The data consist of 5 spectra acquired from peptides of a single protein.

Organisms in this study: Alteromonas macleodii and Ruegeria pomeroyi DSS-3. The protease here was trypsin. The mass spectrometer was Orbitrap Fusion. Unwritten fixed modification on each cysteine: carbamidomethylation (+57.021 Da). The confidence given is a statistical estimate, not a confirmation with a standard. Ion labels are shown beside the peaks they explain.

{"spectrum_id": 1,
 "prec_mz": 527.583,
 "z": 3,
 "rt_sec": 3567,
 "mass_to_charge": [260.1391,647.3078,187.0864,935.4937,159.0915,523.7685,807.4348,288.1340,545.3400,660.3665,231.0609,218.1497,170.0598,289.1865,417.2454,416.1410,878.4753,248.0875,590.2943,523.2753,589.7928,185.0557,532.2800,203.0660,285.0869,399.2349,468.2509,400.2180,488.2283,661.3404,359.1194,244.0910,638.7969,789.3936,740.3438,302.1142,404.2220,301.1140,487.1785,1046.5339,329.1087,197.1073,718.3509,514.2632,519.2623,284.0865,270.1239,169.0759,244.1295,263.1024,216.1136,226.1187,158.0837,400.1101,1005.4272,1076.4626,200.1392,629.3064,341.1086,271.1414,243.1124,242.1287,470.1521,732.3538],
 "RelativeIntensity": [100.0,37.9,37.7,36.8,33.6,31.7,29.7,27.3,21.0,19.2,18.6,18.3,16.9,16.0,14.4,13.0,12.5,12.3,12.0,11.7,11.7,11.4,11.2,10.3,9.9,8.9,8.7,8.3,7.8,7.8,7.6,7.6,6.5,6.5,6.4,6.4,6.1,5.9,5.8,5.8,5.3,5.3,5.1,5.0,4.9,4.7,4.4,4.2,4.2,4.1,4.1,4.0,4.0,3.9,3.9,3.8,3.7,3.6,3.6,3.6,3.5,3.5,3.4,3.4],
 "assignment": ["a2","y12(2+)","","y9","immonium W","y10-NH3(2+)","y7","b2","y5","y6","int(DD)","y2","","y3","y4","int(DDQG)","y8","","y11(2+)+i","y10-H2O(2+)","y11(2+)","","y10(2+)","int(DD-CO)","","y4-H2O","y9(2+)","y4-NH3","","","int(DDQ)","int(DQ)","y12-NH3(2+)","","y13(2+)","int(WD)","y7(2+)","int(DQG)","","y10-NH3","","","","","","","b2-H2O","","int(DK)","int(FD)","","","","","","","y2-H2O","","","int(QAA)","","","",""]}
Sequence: TWDDQGAFDKQAAK [very strong, 99%]

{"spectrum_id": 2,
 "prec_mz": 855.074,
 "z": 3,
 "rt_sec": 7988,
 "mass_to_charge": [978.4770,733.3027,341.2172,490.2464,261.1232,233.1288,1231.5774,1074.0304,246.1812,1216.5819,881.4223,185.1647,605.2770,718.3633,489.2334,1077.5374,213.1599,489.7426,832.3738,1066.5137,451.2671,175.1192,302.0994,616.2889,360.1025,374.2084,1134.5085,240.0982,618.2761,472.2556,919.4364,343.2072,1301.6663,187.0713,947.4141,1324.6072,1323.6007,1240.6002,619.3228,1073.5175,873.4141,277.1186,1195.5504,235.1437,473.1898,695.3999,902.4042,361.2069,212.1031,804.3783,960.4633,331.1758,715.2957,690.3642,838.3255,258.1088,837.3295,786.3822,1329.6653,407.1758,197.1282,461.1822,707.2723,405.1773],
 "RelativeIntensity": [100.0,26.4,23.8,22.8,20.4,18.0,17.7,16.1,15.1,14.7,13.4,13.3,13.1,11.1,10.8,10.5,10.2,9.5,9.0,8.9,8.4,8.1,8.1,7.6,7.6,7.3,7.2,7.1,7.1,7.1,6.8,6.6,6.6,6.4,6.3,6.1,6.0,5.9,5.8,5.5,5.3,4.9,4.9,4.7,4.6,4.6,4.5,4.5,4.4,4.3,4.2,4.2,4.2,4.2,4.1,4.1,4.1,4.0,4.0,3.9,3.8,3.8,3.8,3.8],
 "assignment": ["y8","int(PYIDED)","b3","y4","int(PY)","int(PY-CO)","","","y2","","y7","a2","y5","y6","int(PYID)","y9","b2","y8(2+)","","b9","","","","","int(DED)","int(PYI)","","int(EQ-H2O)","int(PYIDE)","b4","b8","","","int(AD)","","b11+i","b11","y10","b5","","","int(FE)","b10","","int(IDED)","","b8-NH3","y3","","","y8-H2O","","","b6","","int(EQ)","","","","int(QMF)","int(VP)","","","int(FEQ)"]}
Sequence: LVQMFADNFEQYVPYIDEDVK [very strong, 99%]

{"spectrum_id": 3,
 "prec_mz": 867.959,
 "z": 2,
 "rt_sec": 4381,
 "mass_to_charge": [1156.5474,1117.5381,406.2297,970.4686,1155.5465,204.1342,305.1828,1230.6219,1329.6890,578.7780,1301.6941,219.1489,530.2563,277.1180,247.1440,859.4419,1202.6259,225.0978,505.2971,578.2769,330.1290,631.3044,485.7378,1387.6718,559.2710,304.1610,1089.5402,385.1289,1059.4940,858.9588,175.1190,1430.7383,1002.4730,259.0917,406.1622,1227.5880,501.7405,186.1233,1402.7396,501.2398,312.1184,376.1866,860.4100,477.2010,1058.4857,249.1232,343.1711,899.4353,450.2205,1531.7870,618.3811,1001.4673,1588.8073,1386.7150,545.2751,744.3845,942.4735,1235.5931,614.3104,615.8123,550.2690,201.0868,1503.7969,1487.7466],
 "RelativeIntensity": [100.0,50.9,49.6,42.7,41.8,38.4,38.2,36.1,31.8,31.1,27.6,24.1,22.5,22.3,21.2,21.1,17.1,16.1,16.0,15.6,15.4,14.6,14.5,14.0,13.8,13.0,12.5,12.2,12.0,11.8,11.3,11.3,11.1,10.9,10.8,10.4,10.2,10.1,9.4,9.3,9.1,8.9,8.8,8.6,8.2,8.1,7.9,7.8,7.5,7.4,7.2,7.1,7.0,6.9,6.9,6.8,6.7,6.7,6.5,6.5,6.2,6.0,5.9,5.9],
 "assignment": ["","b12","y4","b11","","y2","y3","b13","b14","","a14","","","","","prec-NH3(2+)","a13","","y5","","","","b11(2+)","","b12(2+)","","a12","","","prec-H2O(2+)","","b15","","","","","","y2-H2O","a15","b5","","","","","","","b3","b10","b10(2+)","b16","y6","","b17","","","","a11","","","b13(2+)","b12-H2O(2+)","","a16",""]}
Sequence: RGEGTLGNGGAFLVTTGK [very strong, 99%]

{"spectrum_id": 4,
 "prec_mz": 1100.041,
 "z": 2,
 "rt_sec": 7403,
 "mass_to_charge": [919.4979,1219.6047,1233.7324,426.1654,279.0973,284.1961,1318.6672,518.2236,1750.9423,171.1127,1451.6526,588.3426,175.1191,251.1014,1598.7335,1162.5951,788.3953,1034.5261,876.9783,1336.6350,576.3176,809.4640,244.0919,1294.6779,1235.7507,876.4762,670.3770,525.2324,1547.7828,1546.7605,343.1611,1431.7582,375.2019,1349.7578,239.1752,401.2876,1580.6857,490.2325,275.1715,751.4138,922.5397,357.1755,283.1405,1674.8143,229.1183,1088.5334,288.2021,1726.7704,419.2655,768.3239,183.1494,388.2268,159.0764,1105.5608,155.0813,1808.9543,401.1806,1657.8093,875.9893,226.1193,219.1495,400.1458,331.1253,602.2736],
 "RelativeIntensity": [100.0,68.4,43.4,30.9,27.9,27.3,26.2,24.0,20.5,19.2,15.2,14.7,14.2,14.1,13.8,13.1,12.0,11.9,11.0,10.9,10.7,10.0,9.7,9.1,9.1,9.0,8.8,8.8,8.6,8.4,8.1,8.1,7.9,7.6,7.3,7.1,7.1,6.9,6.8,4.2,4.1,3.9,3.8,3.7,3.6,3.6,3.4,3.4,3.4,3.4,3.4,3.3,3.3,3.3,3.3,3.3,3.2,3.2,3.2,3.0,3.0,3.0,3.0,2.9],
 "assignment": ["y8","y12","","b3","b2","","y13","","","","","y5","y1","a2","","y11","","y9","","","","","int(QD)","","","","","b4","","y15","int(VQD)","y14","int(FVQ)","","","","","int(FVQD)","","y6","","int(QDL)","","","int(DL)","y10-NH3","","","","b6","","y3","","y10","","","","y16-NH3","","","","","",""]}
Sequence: DYFVQDLVGGADPAYSINVR [very strong, 99%]

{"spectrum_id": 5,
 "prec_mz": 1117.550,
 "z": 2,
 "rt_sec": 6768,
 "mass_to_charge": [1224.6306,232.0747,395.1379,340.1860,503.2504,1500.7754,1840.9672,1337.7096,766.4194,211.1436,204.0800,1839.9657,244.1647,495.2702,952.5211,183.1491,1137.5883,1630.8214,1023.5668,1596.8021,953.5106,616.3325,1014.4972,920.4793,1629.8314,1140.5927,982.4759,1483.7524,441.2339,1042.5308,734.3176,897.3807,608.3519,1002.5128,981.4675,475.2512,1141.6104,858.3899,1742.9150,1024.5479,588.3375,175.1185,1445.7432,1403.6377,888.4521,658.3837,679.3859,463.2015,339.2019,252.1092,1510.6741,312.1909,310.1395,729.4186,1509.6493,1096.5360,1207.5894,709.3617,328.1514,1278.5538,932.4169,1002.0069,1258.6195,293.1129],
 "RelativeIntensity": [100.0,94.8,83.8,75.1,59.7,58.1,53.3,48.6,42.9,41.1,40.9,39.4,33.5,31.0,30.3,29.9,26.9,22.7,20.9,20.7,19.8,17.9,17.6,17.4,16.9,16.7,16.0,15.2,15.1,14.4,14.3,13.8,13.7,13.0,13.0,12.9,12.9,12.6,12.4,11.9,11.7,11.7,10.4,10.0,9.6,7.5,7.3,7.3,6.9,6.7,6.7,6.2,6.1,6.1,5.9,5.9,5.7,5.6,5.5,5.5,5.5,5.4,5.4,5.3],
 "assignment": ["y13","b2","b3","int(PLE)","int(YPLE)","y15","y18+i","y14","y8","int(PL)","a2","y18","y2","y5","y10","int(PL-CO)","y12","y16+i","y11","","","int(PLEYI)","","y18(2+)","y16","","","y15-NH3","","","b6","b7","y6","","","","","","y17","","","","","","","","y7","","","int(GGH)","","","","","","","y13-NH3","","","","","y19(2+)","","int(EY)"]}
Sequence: CAYPLEYISNASVSALGGHPK [very strong, 99%]

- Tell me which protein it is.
  Phosphoenolpyruvate carboxykinase (ATP) (pckA, Q5LVJ2, Ruegeria pomeroyi).

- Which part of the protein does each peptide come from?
  RGEGTLGNGGAFLVTTGK (39-56), DYFVQDLVGGADPAYSINVR (105-124), CAYPLEYISNASVSALGGHPK (325-345), TWDDQGAFDKQAAK (493-506), LVQMFADNFEQYVPYIDEDVK (507-527).

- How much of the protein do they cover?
  The peptides include 94 of the 532 residues of the protein (18%).